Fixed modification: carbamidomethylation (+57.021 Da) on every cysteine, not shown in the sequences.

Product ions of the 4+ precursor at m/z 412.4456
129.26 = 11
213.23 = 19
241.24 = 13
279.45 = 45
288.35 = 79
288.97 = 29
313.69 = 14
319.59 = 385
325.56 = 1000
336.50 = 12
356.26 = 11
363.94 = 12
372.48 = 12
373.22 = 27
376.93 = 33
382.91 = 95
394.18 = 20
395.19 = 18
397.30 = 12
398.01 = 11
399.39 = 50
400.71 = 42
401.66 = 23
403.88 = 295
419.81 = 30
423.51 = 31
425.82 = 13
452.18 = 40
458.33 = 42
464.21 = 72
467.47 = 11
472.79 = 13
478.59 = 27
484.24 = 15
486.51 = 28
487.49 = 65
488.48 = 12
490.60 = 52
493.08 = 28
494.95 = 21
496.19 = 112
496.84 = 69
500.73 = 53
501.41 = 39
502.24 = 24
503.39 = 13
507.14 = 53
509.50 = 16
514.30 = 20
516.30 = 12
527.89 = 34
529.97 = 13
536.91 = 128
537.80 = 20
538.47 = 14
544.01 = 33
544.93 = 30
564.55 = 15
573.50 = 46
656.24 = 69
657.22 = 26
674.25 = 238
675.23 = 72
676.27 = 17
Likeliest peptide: CPDEGDLREYHKK
Conf.: almost certain
Other possibilities: none in contention
Modified residues: only the fixed ones
Formula: C69H107N21O24S
Precursor mass error: +0.9 ppm
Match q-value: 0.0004
Neutral mass: 1645.753 Da
Order taken from the database: P2-D3, G5-D6, L7-E9, Y10-K13
Identified fragments: {"325.56": "y7^3", "373.22": "b3", "382.91": "y9^3", "487.49": "y7^2", "496.19": "y12^3", "536.91": "b9^2", "573.50": "y9^2", "674.25": "b6", "675.23": "b6 M+1"}

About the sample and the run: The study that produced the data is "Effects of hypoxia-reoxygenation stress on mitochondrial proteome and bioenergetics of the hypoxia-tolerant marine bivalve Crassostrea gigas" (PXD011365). Taxon: Magallana gigas. Sample details: material: gill mitochondria; extract: phosphoprotein-enriched mitochondrial proteins. The proteins underwent trypsin digestion. Fragments were measured at unit resolution, so match them within 0.5 m/z.